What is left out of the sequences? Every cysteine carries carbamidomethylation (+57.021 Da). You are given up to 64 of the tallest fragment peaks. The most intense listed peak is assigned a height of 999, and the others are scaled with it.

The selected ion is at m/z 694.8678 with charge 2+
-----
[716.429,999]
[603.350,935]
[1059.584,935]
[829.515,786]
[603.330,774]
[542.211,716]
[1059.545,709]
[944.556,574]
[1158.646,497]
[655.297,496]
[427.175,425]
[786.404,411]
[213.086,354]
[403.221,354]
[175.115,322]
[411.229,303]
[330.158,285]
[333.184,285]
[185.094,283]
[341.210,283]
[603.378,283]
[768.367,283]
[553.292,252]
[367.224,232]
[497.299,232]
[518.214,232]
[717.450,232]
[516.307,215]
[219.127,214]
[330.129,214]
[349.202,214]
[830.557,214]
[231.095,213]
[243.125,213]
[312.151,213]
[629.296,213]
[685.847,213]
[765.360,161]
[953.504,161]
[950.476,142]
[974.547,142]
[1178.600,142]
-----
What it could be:
1. ETVDDLLSLEVR	0.99
Modifications: none; Molecular formula: C59H101N15O23; Calculated mass: 1387.7195 Da; Precursor mass error: +1.1 ppm; Bond coverage: 7 of 11; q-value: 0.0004
Fragment ions:
y6: 716.429
y5: 603.350
y9: 1059.584
y7: 829.515
b5-H2O: 542.211
y8: 944.556
y10: 1158.646
b6-H2O: 655.297
b4-H2O: 427.175
b2-H2O: 213.086
b7-H2O: 768.367
y4: 516.307
int. VDD: 330.129
b2: 231.095
b3-H2O: 312.151

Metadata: Conditions of this sample: organism: Mycobacterium bovis BCG; medium: Sauton medium; extract: SDS-PAGE gel band, in-gel trypsin digest. Enzyme: trypsin. The data come from TripleTOF 5600.